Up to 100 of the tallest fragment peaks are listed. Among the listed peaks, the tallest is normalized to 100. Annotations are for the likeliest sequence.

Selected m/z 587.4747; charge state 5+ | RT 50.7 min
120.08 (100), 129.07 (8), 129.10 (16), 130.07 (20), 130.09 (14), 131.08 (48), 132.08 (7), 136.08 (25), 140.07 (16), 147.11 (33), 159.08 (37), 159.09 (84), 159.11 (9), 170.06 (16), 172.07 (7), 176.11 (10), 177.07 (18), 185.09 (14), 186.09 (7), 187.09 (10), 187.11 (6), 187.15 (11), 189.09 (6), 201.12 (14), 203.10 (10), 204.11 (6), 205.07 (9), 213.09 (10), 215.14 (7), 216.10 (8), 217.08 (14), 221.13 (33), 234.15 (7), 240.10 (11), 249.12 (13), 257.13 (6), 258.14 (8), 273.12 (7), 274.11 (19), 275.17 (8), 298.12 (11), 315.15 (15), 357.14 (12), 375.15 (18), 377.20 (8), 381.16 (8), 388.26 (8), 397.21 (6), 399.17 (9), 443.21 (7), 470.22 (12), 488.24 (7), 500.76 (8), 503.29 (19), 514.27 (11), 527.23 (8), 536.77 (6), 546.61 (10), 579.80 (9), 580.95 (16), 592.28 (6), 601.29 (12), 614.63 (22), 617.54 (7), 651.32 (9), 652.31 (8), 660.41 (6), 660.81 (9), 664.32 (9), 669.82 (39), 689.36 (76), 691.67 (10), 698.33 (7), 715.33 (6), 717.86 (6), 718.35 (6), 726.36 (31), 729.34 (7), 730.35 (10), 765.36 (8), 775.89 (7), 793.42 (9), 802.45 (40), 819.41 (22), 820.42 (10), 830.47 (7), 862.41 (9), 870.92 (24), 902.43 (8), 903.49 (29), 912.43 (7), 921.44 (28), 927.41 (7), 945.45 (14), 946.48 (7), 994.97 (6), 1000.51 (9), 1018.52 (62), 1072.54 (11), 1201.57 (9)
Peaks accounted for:
ion	m/z
F immonium	120.08
W immonium	159.09
y11(2+)	669.82
y1	147.11
y12(2+)	726.36
y16(2+)	921.44
y15(2+)	870.92
y16(3+)	614.63
y14(2+)	819.41
int. TC-28	177.07
y15(3+)	580.95
y1-18	129.10
int. WQ	315.15
y1-17	130.09
y4-17(2+)	249.12
y10(2+)	601.29
y4	514.27
y9	1072.54
b2-18	213.09
a2	203.10
y14(3+)	546.61
int. SV-28	159.11
b3-18	399.17
y11-18(2+)	660.81
y15-17(2+)	862.41
int. TC	205.07
y10	1201.57
y5	651.32
int. NT	216.10
y6	765.36
b4-18	527.23
y2-18	258.14
y3	377.20
y7	902.43
int. GNT	273.12
y16-18(2+)	912.43
y13(2+)	775.89
int. GN	172.07
y7-17(2+)	443.21
y10-18(2+)	592.28
y17(2+)	994.97
y12-17(2+)	717.86
y9(2+)	536.77
int. SV	187.11
Assignment: ETWQQGNTFTCSVLHEGLHNHHTEK
Est. probability: 99%
Modifications: none
Molecular formula: C126H185N39O41S
Cleavages seen: 15 of 24
Order not shown by the fragments: E1-T8, G17-L18, T23-E24

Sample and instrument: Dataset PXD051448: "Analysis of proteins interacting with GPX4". This sample is of Homo sapiens origin. Experimental condition: strain: A375; material: cell lysate; genotype: overexpression of Flag-GPX4; extract: anti-Flag immunoprecipitation. Digestion enzyme: trypsin. Spectra were recorded on LTQ Orbitrap using HCD fragmentation.